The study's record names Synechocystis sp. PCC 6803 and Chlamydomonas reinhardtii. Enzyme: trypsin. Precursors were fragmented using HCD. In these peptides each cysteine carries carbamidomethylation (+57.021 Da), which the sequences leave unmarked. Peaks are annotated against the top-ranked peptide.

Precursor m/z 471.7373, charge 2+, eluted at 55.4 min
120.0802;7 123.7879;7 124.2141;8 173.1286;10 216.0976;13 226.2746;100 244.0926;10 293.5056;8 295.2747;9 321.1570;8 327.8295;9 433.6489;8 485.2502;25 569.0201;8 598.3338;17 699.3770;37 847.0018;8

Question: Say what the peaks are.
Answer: 485.25 y3 +FYR, 598.33 y4 +L, 699.38 y5 +T, 244.09 b2 +NE, 321.16 y2-NH3, 216.10 a2, 120.08 Imm-F

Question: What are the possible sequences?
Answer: NETLFYR 95%

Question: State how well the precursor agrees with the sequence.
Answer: Against the calculated m/z of 471.7376, the error is -0.7 ppm.

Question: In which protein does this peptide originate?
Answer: Malic enzyme (CHLRE_06g268750v5, A0A2K3DN65, Chlamydomonas reinhardtii), residues 145 to 151.

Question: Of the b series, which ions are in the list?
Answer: b2.

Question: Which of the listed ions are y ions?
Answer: y3, y4 and y5.